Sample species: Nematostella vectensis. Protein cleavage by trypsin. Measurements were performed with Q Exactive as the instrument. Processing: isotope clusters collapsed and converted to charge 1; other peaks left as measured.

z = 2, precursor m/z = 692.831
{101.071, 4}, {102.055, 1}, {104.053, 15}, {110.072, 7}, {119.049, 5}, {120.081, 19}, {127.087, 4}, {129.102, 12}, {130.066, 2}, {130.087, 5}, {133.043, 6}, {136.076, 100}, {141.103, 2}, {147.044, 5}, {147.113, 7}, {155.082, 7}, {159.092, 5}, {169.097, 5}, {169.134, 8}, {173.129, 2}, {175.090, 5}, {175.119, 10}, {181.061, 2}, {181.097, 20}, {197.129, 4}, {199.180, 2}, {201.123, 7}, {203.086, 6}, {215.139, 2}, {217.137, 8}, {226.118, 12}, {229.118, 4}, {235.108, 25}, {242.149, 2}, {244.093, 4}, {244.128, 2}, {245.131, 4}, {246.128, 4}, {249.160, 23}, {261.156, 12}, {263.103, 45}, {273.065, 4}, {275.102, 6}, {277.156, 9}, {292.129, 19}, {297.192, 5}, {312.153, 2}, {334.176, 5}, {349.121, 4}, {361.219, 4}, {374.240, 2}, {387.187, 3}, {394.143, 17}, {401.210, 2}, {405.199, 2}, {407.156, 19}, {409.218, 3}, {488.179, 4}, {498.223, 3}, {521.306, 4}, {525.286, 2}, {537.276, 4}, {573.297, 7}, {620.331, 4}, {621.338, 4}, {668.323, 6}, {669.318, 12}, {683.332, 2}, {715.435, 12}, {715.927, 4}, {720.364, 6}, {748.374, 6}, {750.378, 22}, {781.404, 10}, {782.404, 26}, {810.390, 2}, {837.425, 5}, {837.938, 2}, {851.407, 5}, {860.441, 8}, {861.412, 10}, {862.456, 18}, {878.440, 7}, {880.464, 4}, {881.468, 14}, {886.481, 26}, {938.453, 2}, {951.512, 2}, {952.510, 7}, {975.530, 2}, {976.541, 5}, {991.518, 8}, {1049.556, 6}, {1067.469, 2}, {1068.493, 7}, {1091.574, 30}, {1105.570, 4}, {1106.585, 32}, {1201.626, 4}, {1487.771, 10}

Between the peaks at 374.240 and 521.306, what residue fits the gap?
A gap of 147.066 fits phenylalanine (F), residue mass 147.068.

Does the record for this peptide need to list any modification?
Modifications to report: none.

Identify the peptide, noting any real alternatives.
DFMIQGGDFINK - 0.99

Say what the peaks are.
263.103 -> b2, 235.108 -> a2, 750.378 -> y7, 120.081 -> imm(F), 394.143 -> b3, 104.053 -> imm(M), 261.156 -> y2, 129.102 -> y1-H2O, 861.412 -> y8-NH3, 991.518 -> y9, 147.113 -> y1, 878.440 -> y8, 130.087 -> y1-NH3, 101.071 -> imm(Q), 521.306 -> y4, 374.240 -> y3, 244.128 -> y2-NH3